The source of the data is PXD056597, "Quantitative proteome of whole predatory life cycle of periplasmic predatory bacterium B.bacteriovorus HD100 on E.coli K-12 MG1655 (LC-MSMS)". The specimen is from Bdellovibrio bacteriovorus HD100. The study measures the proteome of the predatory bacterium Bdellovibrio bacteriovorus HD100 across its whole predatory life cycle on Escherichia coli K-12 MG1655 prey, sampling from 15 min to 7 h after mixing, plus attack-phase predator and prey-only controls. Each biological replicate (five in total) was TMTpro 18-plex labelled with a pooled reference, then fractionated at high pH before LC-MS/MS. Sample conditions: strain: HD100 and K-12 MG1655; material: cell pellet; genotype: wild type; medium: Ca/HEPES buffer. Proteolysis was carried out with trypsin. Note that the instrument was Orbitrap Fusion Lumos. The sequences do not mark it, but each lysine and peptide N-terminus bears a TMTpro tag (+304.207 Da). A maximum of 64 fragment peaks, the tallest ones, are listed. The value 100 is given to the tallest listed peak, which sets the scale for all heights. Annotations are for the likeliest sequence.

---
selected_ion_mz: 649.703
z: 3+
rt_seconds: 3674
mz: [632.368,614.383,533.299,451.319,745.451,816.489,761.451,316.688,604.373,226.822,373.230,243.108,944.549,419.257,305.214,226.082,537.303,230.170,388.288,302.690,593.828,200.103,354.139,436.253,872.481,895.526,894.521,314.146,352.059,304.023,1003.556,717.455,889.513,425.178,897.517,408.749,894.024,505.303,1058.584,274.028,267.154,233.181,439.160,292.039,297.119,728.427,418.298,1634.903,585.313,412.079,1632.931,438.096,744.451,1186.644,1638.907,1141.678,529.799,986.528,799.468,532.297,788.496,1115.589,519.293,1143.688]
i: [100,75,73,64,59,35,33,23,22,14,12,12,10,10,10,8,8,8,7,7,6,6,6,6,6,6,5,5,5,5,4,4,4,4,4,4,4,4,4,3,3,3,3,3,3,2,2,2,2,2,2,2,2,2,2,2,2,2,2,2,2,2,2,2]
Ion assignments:
| m/z | ion |
|---|---|
| 632.368 | b3 |
| 614.383 | y2 |
| 533.299 | b2 |
| 451.319 | y1 |
| 745.451 | b4 |
| 816.489 | b5 |
| 761.451 | y3 |
| 604.373 | a3 |
| 243.108 | int. QN |
| 944.549 | b6 |
| 419.257 | b1 |
| 305.214 | whole tag |
| 200.103 | int. AQ |
| 872.481 | y4-NH3 |
| 314.146 | int. AQN |
| 1003.556 | y5 |
| 717.455 | a4 |
| 889.513 | y4 |
| 505.303 | a2 |
| 1058.584 | b7 |
| 728.427 | b4-NH3 |
| 1186.644 | b8 |
| 986.528 | y5-NH3 |
| 799.468 | b5-NH3 |
| 788.496 | a5 |
Best hit: NNVIAQNQFYK
Assignment confidence: almost certain
Modifications: only the fixed ones
Molecular formula: C76[13C]14H141N19[15N]4O24
Bond coverage: 10 of 10
Source protein: Right handed beta helix domain-containing protein (Bd1141, Q6MNU3)
Position in protein: 337-347
Taxon: Bdellovibrio bacteriovorus
Precursor neutral mass: 1946.087 Da